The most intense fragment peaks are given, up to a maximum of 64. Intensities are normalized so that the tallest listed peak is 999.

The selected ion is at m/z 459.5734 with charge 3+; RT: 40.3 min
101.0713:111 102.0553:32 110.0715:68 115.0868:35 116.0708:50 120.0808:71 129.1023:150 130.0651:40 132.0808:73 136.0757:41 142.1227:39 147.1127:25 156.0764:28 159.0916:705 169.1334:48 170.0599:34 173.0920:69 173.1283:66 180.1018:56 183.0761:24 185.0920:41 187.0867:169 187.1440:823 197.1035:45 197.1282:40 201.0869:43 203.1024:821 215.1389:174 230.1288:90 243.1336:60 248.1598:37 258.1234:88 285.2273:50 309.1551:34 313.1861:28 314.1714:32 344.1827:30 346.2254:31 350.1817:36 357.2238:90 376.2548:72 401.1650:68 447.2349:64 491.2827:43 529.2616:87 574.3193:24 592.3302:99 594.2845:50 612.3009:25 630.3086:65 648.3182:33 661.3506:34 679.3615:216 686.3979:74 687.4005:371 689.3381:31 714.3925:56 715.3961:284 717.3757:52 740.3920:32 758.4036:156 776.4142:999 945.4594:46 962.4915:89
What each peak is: 147.11 [y1]; 248.16 [y2]; 376.25 [y3]; 491.28 [y4]; 592.33 [y5]; 679.36 [y6]; 776.41 [y7]; 962.49 [y8]; 215.14 [b2]; 344.18 [b3]; 129.10 [y1-H2O]; 116.07 [y2-NH3++]; 574.32 [y5-H2O]; 661.35 [y6-H2O]; 758.40 [y7-H2O]; 945.46 [y8-NH3]; 197.13 [b2-H2O]; 187.14 [a2]; 173.09 [int(EA-CO)]; 183.08 [int(EA-H2O)]; 185.09 [int(PS)]; 201.09 [int(EA)]; 230.13 [int(AW-CO)]; 243.13 [int(LE)]; 258.12 [int(AW)]; 314.17 [int(LEA)]; 401.17 [int(PSTD)]; 529.26 [int(PSTDK)]; 630.31 [int(PSTDKT)]; 102.06 [immonium E]; 159.09 [immonium W]
Proposed sequence: TLEAWPSTDKTK
Match confidence: high, 99%
Other possibilities: nothing close
Modified residues: none
Chemical formula: C61H97N15O21
Monoisotopic mass: 1375.6983 Da
Precursor mass error: +0.0 ppm
Intensity explained: 59%
Backbone bonds with an ion: 10 of 11
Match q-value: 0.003
From protein: Amelogenin, X isoform (AMELX, Q99217)
Location: 175-186
Species: Homo sapiens

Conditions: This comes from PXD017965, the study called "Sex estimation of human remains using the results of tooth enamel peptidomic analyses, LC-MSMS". Source species: Homo sapiens. Sample details: material: tooth enamel (archaeological remains). Protease digestion: not performed. The instrument was Q Exactive.